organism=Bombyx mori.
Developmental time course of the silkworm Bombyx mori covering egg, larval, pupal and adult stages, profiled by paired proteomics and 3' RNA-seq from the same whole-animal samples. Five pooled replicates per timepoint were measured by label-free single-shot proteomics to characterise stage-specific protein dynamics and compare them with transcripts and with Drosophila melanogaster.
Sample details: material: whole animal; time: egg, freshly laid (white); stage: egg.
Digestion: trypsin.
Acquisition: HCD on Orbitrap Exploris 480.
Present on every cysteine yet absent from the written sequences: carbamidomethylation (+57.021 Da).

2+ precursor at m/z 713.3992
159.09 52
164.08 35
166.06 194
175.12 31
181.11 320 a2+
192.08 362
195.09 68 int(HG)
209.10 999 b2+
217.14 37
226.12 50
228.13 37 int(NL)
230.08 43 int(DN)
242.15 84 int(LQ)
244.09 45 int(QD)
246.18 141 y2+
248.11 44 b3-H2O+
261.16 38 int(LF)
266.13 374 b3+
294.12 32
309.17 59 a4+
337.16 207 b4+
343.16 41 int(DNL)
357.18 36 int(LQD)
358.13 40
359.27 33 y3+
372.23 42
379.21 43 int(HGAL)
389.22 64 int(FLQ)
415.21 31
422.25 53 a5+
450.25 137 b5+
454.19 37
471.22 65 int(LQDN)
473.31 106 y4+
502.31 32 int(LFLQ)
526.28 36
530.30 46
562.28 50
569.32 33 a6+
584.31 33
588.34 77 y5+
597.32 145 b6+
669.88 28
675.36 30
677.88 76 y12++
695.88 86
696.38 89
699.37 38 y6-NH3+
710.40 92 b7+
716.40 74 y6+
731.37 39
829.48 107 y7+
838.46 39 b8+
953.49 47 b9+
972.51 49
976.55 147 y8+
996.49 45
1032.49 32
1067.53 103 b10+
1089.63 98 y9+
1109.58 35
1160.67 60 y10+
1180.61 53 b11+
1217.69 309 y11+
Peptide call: AHGALFLQDNLVK, firm, 99%
Mods: none
Calculated monoisotopic mass: 1424.7776 Da
Error: +4.4 ppm
Matched intensity: 75%
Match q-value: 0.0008
Termini: one end was not made by the enzyme
Order taken from the database: V12-K13